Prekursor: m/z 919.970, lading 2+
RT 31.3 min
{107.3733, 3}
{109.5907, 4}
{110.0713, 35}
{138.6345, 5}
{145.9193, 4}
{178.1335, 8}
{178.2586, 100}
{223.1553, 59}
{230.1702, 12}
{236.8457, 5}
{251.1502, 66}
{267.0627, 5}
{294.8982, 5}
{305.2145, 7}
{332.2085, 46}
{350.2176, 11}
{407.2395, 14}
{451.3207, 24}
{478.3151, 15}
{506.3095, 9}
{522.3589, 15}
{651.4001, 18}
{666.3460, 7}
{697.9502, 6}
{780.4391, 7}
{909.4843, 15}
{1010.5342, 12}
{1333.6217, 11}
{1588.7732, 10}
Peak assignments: 451.3207 [y1 +K[+304.2071]], 522.3589 [y2 +A], 651.4001 [y3 +E], 780.4391 [y4 +E], 909.4843 [y5 +E], 1010.5342 [y6 +T], 1333.6217 [y8 +C[+57.0215]Y], 1588.7732 [y11 +VGV], 251.1502 [b2 +HL], 350.2176 [b3 +V], 407.2395 [b4 +G], 506.3095 [b5 +V], 666.3460 [b6 +C[+57.0215]], 332.2085 [b3-H2O], 223.1553 [a2], 478.3151 [a5], 110.0713 [immonium H], 305.2145 [whole tag]
Best hit: HLVGVC[+57.0215]YTEEEAK[+304.2071]
P(correct): 0.99
Other possibilities: none in contention
Formula: C74[13C]7H128N18[15N]2O26S | Matched intensity: 71% | Bond coverage: 11 of 12 | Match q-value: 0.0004 | Order not fixed by the main ion series: H1-L2

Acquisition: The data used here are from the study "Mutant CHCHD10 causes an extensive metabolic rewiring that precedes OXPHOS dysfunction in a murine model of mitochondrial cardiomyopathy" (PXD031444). Taxonomy: Mus musculus. Experimental condition: material: heart. enzyme=trypsin. MS instrument: Orbitrap Fusion Lumos | fragmentation: HCD.